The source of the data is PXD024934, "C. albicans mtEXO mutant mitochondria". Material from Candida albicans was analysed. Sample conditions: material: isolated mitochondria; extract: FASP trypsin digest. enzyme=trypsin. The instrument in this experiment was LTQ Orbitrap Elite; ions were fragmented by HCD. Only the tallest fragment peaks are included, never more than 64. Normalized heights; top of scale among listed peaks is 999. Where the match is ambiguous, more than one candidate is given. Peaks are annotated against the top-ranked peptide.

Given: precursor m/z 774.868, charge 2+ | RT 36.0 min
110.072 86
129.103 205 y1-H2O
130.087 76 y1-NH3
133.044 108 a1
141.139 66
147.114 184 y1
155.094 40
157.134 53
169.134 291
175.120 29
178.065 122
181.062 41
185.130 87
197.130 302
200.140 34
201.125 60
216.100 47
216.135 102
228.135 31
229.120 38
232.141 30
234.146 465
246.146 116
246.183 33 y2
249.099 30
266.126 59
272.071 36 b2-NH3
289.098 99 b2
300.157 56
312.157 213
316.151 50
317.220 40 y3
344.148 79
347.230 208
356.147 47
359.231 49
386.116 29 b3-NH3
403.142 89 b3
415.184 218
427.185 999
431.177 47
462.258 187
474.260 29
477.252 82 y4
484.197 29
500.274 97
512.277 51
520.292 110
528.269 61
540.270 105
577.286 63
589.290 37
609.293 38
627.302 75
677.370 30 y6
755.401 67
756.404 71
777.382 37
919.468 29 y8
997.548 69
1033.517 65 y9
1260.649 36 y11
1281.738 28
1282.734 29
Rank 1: C[Carbamidomethyl]QNLNNQTVC[Carbamidomethyl]AVK - 0.90
Modifications: carbamidomethylation on C1 and carbamidomethylation on C10; Chemical formula: C61H105N21O22S2; Explained intensity: 18%; Backbone bonds with an ion: 9 of 12; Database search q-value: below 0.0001; Protein: Serine/threonine protein kinase (YAK1, A0A1D8PH81); Residues: 447-459; Organism: Candida albicans; Neutral mass: 1547.721 Da; Order not fixed by the main ion series: C1-Q2, N6-Q7, T8-V9